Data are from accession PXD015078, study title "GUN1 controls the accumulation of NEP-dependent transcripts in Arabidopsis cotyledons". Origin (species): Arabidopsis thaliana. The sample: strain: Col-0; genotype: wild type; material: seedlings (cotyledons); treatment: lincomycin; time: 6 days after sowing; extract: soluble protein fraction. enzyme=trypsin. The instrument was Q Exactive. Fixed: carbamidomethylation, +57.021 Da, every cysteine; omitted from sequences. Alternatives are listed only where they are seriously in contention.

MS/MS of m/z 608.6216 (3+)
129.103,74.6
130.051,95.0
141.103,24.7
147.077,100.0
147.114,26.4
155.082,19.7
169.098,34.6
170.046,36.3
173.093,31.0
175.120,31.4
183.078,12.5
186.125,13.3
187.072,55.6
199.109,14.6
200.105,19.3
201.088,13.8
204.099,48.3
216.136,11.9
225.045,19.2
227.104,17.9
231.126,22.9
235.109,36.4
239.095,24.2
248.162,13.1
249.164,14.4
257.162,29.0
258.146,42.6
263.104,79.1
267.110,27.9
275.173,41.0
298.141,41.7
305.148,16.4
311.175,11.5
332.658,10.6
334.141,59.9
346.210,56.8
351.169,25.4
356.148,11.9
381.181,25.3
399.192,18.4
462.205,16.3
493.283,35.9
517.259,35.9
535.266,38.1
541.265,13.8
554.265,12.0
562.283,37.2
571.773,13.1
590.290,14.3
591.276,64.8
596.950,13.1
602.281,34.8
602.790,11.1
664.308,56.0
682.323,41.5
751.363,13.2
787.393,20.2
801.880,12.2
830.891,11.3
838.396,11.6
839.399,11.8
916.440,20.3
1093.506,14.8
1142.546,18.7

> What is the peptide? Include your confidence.
1) EASKHEPEEGKPAETGQ 0.99

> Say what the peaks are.
y1-NH3 130.051, y1 147.077, a2 173.093, b2-H2O 183.078, y2-NH3 187.072, b2 201.088, y2 204.099, int. PAE 298.141, y3 305.148, b6-H2O^2+ 332.658, int. EPE 356.148, b7-H2O^2+ 381.181, b4-NH3 399.192, b5-H2O 535.266, int. PEEGK 541.265, y11^2+ 571.773, y6 602.281, b11-H2O^2+ 602.790, b6-H2O 664.308, b6 682.323, b14-H2O^2+ 751.363, y8 787.393, b15-H2O^2+ 801.880, b16-NH3^2+ 830.891, b16^2+ 839.399, y9 916.440, y11 1142.546

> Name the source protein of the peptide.
14-3-3-like protein GF14 nu (GRF7, Q96300), residues 249 to 265.

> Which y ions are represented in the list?
y1, y2, y3, y6, y8, y9 and y11.